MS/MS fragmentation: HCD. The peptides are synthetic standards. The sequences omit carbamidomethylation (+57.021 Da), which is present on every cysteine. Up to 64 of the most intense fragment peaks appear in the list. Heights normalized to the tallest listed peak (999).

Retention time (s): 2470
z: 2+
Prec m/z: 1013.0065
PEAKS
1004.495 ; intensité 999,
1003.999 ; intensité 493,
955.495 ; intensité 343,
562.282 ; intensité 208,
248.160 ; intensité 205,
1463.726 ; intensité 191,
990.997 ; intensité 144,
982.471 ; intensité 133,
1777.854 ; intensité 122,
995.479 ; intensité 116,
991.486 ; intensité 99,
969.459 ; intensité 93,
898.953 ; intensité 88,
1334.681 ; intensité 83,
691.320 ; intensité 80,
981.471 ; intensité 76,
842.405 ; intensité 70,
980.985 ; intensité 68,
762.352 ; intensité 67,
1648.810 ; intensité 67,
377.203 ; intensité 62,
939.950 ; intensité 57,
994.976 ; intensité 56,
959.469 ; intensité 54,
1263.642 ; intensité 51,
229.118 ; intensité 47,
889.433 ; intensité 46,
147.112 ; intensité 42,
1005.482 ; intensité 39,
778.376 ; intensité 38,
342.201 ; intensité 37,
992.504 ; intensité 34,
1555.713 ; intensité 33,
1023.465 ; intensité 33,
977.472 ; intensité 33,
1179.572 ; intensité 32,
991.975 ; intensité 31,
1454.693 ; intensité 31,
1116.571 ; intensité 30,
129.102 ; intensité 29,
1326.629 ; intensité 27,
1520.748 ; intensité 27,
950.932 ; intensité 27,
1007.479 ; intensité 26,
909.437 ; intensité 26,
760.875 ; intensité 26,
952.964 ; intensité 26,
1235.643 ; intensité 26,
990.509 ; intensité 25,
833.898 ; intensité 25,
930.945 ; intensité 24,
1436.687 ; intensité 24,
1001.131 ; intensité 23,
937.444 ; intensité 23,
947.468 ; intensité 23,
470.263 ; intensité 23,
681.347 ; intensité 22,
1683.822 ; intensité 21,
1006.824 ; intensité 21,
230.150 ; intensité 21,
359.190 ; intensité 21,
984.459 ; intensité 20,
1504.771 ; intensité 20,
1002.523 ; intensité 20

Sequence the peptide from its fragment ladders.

At charge 2+, a precursor m/z of 1013.0065 gives a neutral mass of 2023.998 Da.

Starting from water plus a proton (19.018), the y series reads from the C-terminus:
y1 147.112: +128.094 = K
y2 248.160: +101.048 = T
y3 377.203: +129.043 = E
y5 562.282: +185.079 = a gap that could be A + N, or G + Q
y6 691.320: +129.038 = E
y7 762.352: +71.032 = A
y8 909.437: +147.085 = F
y9 1023.465: +114.028 = N
y10 1179.572: +156.107 = R
y11 1326.629: +147.057 = F
y12 1454.693: +128.064 = Q
From the final y ion to the whole peptide (MH+): 570.31 = residues left unassigned

b series, N-terminal end first, starting from the mass of a proton (1.007):
b2 229.118: +228.111 = a gap that could be D + L/I, or E + V, or M + P
b3 342.201: +113.083 = L/I
b4 470.263: +128.062 = Q
b? 1002.523: +532.260 = residues left unassigned
b? 1116.571: +114.048 = N
b? 1263.642: +147.071 = F
b? 1334.681: +71.039 = A
b? 1463.726: +129.045 = E
b? 1520.748: +57.022 = G
b? 1648.810: +128.062 = Q
b? 1777.854: +129.044 = E
MH+ less water exceeds the last b ion by 229.14, corresponding to a gap that could be K + T

Across the two ladders, b 470.263 to the complement of y 1454.693: 101.06 = T

What the steps support is <gap 228.111>LQTQFRNFAEGQETK; they leave the rest open. Mass does not tell L from I, so L stands for either.

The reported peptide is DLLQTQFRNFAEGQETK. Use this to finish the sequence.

228.111 Da is DL, whose residues add up to 228.111.
Peptide mass: 2023.996 Da (calculated).

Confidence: 99%
Ion assignments:
1004.50: precursor-NH3^2+
1004.00: precursor-H2O^2+
955.50: y16^2+
562.28: y5
248.16: y2
1463.73: b12
1777.85: b15
898.95: y15^2+
1334.68: b11
691.32: y6
842.41: y14^2+
762.35: y7
1648.81: b14
377.20: y3
939.95: b16^2+
1263.64: b10
229.12: b2
889.43: b15^2+
147.11: y1
778.38: y13^2+
342.20: b3
1023.47: y9
1179.57: y10
1454.69: y12
1116.57: b9
129.10: y1-H2O
1326.63: y11
1520.75: b13
909.44: y8
760.88: b13^2+
1235.64: a10
833.90: y14-NH3^2+
930.95: b16-H2O^2+
1436.69: y12-H2O
470.26: b4
681.35: b6-H2O
1683.82: y14
230.15: y2-H2O
359.19: y3-H2O
1002.52: b8